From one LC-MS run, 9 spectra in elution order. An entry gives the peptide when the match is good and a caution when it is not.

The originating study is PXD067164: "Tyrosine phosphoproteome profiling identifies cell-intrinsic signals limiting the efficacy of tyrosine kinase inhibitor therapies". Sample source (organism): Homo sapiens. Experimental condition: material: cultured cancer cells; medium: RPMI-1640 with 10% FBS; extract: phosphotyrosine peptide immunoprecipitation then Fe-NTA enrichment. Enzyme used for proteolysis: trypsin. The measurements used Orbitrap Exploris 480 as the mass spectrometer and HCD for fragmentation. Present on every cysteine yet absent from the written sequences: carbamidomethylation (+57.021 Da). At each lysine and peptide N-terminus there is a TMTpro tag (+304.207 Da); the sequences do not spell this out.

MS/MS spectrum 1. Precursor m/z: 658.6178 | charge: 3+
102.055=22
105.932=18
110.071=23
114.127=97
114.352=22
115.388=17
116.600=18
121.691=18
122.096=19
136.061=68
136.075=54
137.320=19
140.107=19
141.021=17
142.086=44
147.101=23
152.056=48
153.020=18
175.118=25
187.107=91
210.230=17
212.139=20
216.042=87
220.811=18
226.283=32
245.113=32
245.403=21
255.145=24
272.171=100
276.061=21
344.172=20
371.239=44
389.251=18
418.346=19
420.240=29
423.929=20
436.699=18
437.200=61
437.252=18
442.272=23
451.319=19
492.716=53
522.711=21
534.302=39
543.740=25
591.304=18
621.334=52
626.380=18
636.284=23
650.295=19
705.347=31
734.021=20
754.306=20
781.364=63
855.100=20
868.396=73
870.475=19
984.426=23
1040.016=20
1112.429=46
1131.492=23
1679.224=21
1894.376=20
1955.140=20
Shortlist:
1. DNGNGTY[Phospho]SCSYVPR [0.65]
2. DNGNGT[Phospho]YSCSYVPR [0.30]
Labelled peaks, taking the likeliest candidate: 175.12 = y_1; 272.17 = y_2; 371.24 = y_3; 534.30 = y_4; 621.33 = y_5; 781.36 = y_6; 868.40 = y_7; 420.24 = b_1; 591.30 = b_3; 705.35 = b_4; 255.15 = y_2-NH3; 136.08 = immonium Y; 216.04 = immonium Y(ph)

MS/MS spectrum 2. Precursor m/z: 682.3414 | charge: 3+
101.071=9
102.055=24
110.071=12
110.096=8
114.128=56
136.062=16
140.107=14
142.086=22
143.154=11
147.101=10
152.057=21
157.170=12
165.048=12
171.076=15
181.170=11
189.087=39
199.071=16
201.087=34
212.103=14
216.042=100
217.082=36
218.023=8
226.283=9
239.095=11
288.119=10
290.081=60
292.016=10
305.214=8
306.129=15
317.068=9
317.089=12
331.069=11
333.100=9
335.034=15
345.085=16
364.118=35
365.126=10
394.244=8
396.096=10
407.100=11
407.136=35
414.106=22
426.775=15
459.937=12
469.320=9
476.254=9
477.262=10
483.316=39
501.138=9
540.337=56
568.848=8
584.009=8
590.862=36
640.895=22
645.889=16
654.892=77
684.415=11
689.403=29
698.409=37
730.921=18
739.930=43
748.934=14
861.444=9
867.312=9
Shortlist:
1. DKLNTQSTY[Phospho]SEA [0.95]
Calculated mass: 2044.0011 Da; Cleavages seen: 8 of 11; Residues the ladder does not order: D1-K2, S10-A12
Labelled peaks: 306.13 = y_3; 426.78 = b_2^2; 483.32 = b_3^2; 540.34 = b_4^2; 590.86 = b_5^2; 654.89 = b_6^2; 698.41 = b_7^2; 748.93 = b_8^2; 201.09 = y_2-H2O; 288.12 = y_3-H2O; 645.89 = b_6-H2O^2; 689.40 = b_7-H2O^2; 739.93 = b_8-H2O^2; 861.44 = b_9-H2O^2; 101.07 = immonium Q; 102.06 = immonium E; 216.04 = immonium Y(ph); 305.21 = whole tag

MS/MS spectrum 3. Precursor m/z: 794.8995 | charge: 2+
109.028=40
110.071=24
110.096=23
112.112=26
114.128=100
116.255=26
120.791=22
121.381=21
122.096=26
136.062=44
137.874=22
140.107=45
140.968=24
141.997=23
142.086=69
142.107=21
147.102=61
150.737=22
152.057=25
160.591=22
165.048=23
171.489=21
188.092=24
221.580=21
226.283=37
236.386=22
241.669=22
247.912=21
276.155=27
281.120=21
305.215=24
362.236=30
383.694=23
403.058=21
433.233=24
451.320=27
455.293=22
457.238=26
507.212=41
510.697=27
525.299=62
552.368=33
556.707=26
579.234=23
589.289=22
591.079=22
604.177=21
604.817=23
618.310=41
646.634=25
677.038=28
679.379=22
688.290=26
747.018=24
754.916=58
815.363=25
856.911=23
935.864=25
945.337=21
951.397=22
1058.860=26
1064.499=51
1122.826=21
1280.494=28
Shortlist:
1. GYPGDY[Phospho]TK [0.90]
Calculated mass: 1587.7831 Da; Cleavages seen: 5 of 7; Residues the ladder does not order: P3-G4, D5-Y6
Labelled peaks: 451.32 = y_1; 552.37 = y_2; 1064.50 = y_6; 362.24 = b_1; 525.30 = b_2; 679.38 = b_4; 305.22 = whole tag

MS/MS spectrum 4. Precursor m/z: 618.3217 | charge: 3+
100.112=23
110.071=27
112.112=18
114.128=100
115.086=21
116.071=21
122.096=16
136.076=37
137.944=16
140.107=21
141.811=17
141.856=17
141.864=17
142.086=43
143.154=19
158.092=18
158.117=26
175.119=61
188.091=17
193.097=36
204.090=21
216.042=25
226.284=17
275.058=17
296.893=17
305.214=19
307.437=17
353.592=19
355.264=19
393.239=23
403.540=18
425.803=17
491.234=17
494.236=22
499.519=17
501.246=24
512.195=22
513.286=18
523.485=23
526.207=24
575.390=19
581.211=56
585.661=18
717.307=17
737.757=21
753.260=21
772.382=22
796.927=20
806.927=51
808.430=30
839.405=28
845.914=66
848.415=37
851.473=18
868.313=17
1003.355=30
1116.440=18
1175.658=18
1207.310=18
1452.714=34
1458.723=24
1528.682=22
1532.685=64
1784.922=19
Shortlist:
1. KIYSGDYY[Phospho]R [0.60]
2. KIYSGDY[Phospho]YR [0.40]
Labelled peaks, taking the likeliest candidate: 175.12 = y_1; 581.21 = y_3; 753.26 = y_5; 1003.36 = y_7; 1116.44 = y_8; 425.80 = b_2^2; 158.09 = y_1-NH3; 585.66 = p-H3PO4^3; 136.08 = immonium Y; 216.04 = immonium Y(ph); 305.21 = whole tag

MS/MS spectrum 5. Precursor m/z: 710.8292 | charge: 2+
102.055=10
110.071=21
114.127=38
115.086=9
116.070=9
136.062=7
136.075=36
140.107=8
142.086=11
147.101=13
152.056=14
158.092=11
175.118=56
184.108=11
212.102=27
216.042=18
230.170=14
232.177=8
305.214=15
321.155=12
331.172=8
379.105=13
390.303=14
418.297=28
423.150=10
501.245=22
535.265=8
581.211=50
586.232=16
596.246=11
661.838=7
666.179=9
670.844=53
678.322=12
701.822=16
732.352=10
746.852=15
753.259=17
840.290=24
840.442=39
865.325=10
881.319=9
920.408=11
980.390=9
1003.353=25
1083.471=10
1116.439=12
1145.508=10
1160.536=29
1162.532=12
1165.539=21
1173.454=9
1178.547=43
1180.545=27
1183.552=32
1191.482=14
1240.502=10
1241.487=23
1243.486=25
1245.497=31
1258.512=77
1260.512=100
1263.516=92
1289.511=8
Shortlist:
1. IYSGDY[Phospho]YR [0.98]
Calculated mass: 1419.6396 Da; Cleavages seen: 6 of 7; Residues the ladder does not order: G4-D5
Labelled peaks: 175.12 = y_1; 581.21 = y_3; 753.26 = y_5; 840.29 = y_6; 1003.35 = y_7; 418.30 = b_1; 840.44 = b_5; 1083.47 = b_6; 158.09 = y_1-NH3; 321.16 = y_2-NH3; 390.30 = a_1; 661.84 = p-H3PO4^2; 701.82 = p-H2O^2; 423.15 = int. YSGD; 136.08 = immonium Y; 216.04 = immonium Y(ph); 305.21 = whole tag

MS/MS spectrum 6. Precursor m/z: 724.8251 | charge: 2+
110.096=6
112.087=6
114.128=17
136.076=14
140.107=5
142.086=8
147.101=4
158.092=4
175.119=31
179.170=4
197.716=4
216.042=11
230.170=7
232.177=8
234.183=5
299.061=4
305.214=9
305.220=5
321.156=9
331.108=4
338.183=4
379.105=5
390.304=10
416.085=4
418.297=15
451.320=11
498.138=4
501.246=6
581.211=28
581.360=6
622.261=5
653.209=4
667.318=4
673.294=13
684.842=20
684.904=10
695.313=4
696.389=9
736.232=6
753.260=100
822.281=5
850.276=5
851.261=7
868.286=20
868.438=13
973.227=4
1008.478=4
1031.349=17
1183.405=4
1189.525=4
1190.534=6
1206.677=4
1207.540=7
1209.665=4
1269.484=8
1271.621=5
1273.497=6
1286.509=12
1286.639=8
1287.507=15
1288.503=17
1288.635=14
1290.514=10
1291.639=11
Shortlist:
1. IYETT[Phospho]TT[Phospho]R [0.20]
2. IYET[Phospho]T[Phospho]TTR [0.15]
3. IYETT[Phospho]T[Phospho]TR [0.15]
4. IYET[Phospho]TTT[Phospho]R [0.15]
Labelled peaks, taking the likeliest candidate: 175.12 = y_1; 868.29 = y_6; 1031.35 = y_7; 418.30 = b_1; 581.36 = b_2; 158.09 = y_1-NH3; 850.28 = y_6-H2O; 851.26 = y_6-NH3; 390.30 = a_1; 112.09 = immonium R-NH3; 136.08 = immonium Y; 305.21 = whole tag

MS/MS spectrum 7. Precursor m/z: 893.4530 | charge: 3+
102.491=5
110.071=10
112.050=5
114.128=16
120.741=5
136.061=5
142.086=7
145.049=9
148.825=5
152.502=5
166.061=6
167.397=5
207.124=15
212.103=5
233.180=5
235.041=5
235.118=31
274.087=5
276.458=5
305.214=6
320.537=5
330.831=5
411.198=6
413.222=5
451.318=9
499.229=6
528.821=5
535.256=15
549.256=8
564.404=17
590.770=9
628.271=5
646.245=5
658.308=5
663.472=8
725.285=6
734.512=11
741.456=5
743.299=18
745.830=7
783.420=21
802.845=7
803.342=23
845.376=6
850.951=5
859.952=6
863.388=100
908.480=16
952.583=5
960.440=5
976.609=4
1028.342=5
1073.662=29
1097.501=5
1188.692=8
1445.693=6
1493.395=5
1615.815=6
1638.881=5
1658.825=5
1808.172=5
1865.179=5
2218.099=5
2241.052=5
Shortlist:
1. TY[Phospho]VDPHTYEDPNQAVLK [0.99]
Calculated mass: 2677.3286 Da; Cleavages seen: 10 of 16; Residues the ladder does not order: T1-D4, T7-E9, N12-Q13
Labelled peaks: 451.32 = y_1; 564.40 = y_2; 663.47 = y_3; 734.51 = y_4; 976.61 = y_6; 1073.66 = y_7; 1188.69 = y_8; 859.95 = y_12^2; 908.48 = y_13^2; 863.39 = b_4; 960.44 = b_5; 1097.50 = b_6; 549.26 = b_6^2; 745.83 = b_9^2; 803.34 = b_10^2; 528.82 = y_7-NH3^2; 850.95 = y_12-H2O^2; 845.38 = b_4-H2O; 590.77 = b_7-H2O^2; 207.12 = int. PH-CO; 212.10 = int. PN; 235.12 = int. PH; 411.20 = int. PNQA; 499.23 = int. PHTY; 628.27 = int. PHTYE; 743.30 = int. PHTYED; 110.07 = immonium H; 305.21 = whole tag

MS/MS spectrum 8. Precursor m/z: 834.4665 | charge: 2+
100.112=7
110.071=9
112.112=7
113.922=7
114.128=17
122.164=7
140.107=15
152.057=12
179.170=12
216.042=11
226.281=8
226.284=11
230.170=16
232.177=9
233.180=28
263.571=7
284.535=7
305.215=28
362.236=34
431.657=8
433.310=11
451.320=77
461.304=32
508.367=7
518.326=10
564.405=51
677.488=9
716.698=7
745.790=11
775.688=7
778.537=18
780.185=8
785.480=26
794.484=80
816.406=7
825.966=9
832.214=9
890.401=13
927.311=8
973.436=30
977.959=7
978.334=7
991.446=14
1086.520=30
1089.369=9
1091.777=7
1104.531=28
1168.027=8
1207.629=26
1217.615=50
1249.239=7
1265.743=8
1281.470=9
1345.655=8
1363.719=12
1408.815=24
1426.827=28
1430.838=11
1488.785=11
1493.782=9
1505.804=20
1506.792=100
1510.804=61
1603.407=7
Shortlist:
1. GVGY[Phospho]ETILK [0.99]
Calculated mass: 1666.9192 Da; Cleavages seen: 7 of 8; Residues the ladder does not order: Y4-E5
Labelled peaks: 451.32 = y_1; 564.41 = y_2; 677.49 = y_3; 778.54 = y_4; 1207.63 = y_7; 362.24 = b_1; 461.30 = b_2; 518.33 = b_3; 890.40 = b_5; 991.45 = b_6; 1104.53 = b_7; 1217.62 = b_8; 973.44 = b_6-H2O; 1086.52 = b_7-H2O; 433.31 = a_2; 785.48 = p-H3PO4^2; 216.04 = immonium Y(ph); 305.22 = whole tag

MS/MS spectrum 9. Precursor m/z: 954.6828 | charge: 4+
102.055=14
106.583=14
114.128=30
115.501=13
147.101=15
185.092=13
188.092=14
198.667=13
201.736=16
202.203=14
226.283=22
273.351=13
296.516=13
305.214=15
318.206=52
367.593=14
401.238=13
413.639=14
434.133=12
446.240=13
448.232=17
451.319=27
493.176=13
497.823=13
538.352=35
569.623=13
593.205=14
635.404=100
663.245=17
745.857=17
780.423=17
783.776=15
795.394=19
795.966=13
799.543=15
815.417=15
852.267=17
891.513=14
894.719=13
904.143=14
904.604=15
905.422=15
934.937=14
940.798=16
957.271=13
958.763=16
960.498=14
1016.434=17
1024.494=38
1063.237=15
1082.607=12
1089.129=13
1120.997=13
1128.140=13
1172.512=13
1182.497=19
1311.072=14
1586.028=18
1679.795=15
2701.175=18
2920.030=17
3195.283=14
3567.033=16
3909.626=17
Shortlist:
1. M[Oxidation]QSLDEPWTEEEGDGSDHPYY[Phospho]NSIPSK [0.45]
2. M[Oxidation]QSLDEPWTEEEGDGSDHPY[Phospho]YNSIPSK [0.40]
Labelled peaks, taking the likeliest candidate: 451.32 = y_1; 538.35 = y_2; 635.40 = y_3; 318.21 = y_3^2; 795.39 = y_10^2; 780.42 = b_4; 1024.49 = b_6; 1182.50 = b_18^2; 960.50 = b_6-CH4SO; 102.06 = immonium E; 305.21 = whole tag